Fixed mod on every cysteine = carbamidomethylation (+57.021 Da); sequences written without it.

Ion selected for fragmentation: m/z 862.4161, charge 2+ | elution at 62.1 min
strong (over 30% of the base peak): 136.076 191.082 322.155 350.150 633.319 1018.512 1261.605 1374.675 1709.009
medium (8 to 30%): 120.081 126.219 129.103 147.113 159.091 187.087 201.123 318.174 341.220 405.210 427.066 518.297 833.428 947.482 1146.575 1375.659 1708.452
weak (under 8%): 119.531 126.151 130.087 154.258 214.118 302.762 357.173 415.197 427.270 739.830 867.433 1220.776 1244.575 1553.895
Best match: YWLDQANSLDLSGNK, probability 0.99
PTMs: none | Precursor mass error: -2.1 ppm | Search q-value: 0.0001 | Observed mass: 1722.818 Da
Fragment annotation:
ion	m/z
y1	147.113
y3	318.174
y4	405.210
y5	518.297
y6	633.319
y8	833.428
y9	947.482
y10	1018.512
y11	1146.575
y12	1261.605
y13	1374.675
b2	350.150
y1-H2O	129.103
y1-NH3	130.087
y12-NH3	1244.575
a2	322.155
internal-SL	201.123
internal-WLD	415.197
imm. Y	136.076
imm. W	159.091

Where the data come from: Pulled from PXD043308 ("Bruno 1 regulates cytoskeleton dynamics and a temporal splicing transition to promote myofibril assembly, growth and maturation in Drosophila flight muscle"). Species of origin: Drosophila melanogaster. Sample conditions: material: flight muscle. The peptides come from proteins digested with trypsin. These are HCD spectra acquired on Q Exactive HF.